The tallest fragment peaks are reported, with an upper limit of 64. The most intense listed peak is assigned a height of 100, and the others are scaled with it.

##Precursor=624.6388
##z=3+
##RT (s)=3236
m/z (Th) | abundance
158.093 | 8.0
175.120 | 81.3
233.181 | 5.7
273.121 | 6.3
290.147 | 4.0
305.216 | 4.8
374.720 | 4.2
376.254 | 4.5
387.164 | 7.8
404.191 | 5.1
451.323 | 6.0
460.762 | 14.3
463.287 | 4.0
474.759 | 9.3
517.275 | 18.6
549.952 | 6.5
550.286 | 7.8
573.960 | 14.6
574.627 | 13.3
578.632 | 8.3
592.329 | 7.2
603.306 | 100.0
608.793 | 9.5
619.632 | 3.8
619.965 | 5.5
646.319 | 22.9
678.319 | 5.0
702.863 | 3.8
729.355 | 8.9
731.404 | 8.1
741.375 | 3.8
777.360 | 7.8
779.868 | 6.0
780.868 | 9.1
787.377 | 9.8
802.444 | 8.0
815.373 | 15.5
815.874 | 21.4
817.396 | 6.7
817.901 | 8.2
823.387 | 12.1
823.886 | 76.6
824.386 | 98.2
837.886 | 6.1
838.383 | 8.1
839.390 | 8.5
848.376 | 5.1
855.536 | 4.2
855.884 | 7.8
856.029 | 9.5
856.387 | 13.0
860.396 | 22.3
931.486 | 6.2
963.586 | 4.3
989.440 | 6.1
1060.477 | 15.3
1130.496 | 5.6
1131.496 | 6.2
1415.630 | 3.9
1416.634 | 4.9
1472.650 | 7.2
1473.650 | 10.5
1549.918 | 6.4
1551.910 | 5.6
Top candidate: (tmtpro)-ASERAEM(ox)MELNDR - probable, 95%
Modified residues: a TMTpro tag on the N-terminus and oxidation on M7
Molecular formula: C68[13C]7H127N21[15N]2O28S2
Monoisotopic mass: 1870.8838 Da
Precursor mass error: +5.8 ppm
Share of listed intensity explained: 43%
Bond coverage: 11 of 12
Neutral mass: 1870.895 Da
Order not fixed by the main ion series: A5-E6
Peak annotations: {"y1-NH3": 158.09, "y1": 175.12, "y2-NH3": 273.12, "y2": 290.15, "tag ion": 305.22, "b4^2": 374.72, "b1": 376.25, "y3-NH3": 387.16, "y3": 404.19, "b2": 463.29, "b6^2": 474.76, "y4": 517.28, "b3": 592.33, "p-CH4SO^3": 603.31, "y5": 646.32, "b9^2": 678.32, "b4-NH3": 731.40, "y6": 777.36, "b5-NH3": 802.44, "y7-CH4SO": 860.40, "b6-NH3": 931.49, "y8-CH4SO": 989.44, "y9-CH4SO": 1060.48}

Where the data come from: This one is from Mus musculus. The sample: run type: fraction series; material: cerebellum; fraction: 30. Digestion of the proteins employed trypsin. Mass spectrometer Orbitrap Exploris 480, fragmentation HCD.